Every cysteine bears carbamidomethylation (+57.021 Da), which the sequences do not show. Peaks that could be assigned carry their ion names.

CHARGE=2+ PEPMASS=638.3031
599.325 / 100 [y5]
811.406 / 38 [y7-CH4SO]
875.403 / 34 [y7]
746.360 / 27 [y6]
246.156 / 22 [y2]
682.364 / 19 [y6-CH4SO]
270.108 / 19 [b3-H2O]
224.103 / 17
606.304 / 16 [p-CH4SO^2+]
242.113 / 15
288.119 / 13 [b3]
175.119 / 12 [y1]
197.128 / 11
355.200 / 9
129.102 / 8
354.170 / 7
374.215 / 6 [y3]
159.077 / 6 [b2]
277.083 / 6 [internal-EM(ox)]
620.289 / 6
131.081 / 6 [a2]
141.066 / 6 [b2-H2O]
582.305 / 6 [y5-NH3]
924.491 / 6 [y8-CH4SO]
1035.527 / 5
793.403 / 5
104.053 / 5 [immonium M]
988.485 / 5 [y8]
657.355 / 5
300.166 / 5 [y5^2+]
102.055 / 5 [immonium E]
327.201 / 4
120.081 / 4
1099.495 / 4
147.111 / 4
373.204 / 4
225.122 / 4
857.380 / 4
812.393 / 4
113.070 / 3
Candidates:
- AST(fo)IEM(ox)PQQAR: 80%
- (fo)-ASTIEM(ox)PQQAR: 5%
Species: Mus musculus | Measured neutral mass: 1274.592 Da

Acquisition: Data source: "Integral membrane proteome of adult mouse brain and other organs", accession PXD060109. The sample under study is from Mus musculus. Sample details: genotype: wild type; material: heart; extract: integral membrane fraction (carbonate-extracted); time: adult. The peptides come from proteins digested with trypsin.